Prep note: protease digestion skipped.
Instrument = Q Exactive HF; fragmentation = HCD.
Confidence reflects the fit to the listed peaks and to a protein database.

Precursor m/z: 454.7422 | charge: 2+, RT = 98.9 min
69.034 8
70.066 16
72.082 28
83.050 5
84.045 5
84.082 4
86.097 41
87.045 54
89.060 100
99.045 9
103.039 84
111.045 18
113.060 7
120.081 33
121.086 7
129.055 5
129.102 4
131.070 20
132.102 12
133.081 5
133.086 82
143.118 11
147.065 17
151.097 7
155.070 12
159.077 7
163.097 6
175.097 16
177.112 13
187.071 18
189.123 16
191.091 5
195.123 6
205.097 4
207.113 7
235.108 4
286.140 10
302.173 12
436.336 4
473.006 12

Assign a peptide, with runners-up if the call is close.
{"GEVVTSFGL": 0.90}

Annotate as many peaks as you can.
y1 132.102, y2 189.123, b2 187.071, b3 286.140, a2 159.077, imm. V 72.082, imm. E-H2O 84.045, imm. L/I 86.097, imm. F 120.081, imm. F isotope 121.086

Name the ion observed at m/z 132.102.
The signal at m/z 132.102 corresponds to y1, namely the last residue (L), charge 1+.